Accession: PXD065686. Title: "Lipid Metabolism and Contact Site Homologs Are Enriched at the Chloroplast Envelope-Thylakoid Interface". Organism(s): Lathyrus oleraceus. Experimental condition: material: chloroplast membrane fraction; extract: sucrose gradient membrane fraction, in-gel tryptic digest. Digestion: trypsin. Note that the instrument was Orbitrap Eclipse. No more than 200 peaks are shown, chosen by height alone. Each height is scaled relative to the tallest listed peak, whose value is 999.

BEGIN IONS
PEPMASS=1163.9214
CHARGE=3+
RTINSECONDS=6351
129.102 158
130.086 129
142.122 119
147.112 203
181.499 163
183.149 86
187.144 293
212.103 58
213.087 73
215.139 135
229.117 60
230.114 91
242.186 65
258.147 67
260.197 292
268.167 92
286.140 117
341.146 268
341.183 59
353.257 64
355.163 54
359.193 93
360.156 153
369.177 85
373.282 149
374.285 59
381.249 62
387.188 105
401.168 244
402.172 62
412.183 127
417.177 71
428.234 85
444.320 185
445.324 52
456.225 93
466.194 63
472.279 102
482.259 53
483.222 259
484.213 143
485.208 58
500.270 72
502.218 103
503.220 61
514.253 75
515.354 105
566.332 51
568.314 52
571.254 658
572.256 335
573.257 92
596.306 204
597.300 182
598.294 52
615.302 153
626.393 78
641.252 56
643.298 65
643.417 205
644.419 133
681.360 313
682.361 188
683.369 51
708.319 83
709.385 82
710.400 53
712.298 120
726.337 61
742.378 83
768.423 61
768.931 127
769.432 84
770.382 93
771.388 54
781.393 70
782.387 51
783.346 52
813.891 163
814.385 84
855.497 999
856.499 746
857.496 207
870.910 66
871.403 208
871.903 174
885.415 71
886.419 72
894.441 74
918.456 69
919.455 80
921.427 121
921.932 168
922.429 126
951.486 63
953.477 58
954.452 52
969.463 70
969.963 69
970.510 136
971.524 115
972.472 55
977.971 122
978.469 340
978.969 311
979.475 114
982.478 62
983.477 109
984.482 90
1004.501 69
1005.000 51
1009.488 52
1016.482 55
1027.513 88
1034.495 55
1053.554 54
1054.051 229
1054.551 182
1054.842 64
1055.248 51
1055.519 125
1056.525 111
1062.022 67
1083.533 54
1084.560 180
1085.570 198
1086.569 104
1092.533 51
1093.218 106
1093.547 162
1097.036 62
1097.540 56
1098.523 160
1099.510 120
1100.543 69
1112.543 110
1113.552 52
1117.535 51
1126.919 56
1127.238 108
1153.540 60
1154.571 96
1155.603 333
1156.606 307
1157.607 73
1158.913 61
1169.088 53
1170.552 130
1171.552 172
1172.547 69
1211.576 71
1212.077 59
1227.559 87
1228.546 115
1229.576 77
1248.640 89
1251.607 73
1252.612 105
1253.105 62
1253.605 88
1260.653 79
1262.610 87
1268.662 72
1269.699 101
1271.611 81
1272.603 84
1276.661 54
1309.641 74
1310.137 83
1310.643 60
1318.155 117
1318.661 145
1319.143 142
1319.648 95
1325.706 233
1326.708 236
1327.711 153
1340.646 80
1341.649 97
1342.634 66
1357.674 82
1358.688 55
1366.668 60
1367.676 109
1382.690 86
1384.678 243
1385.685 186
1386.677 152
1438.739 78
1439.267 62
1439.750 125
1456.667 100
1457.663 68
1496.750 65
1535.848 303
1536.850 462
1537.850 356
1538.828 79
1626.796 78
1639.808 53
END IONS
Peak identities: 129.10 y1-18; 130.09 y1-17; 147.11 y1; 187.14 y3(2+); 212.10 PGG internal; 215.14 b2; 242.19 y2-18; 260.20 y2; 268.17 PLG internal; 286.14 N[Deamidated]GL internal; 341.15 PDQ internal; 359.19 a4; 360.16 PFD internal; 369.18 b4-18; 373.28 y3; 374.29 y3 M+1; 381.25 PLGL internal; 387.19 b4; 401.17 N[Deamidated]GLD internal; 402.17 N[Deamidated]GLD internal M+1; 412.18 PDQA internal; 417.18 GPFD internal; 444.32 y4; 445.32 y4 M+1; 456.23 PGGPF internal; 472.28 a5; 482.26 b5-18; 483.22 PDQAA internal; 500.27 b5; 515.35 y5; 566.33 PLGLAN internal; 571.25 PGGPFD internal; 572.26 PGGPFD internal M+1; 573.26 PGGPFD internal M+2; 596.31 PDQAAI internal; 597.30 b6-18; 615.30 b6; 626.39 y6-17; 643.42 y6; 644.42 y6 M+1; 768.42 y15(2+); 855.50 y8; 856.50 y8 M+1; 857.50 y8 M+2; 954.45 b9-18; 969.46 b18-17(2+); 969.96 b18-17(2+) M+1; 970.51 y9; 977.97 b18(2+); 1053.55 y21(2+); 1083.53 b10-17; 1084.56 y10; 1085.57 y10 M+1; 1086.57 y10 M+2; 1100.54 b10; 1155.60 y11; 1156.61 y11 M+1; 1157.61 y11 M+2; 1251.61 b24-18(2+); 1309.64 b25-17(2+); 1310.14 b25-17(2+) M+1; 1310.64 b25-17(2+) M+2; 1318.16 b25(2+); 1318.66 b25(2+) M+1; 1325.71 y13; 1326.71 y13 M+1; 1327.71 y13 M+2; 1357.67 b26-18(2+); 1366.67 b26(2+); 1384.68 b12; 1385.69 b12 M+1; 1386.68 b12 M+2; 1535.85 y15; 1536.85 y15 M+1; 1537.85 y15 M+2
Peptide call: ITN[Deamidated]GLDLEDKFHPGGPFDPLGLANDPDQAAILK
Confidence in the match: 0.95
Other possibilities: -
Elemental formula: C157H241N39O51 | Calculated monoisotopic mass: 3488.7464 Da | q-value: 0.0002 | Protein: Chlorophyll a-b binding protein, chloroplastic (KIW84_013191, A0A9D5GXR9) | Location: 198-230 | Measured neutral mass: 3488.742 Da | Stretches of unproven order: I1-T2, N3-G4, L7-K10, F11-H12, P13-D18, P19-L20, G21-L22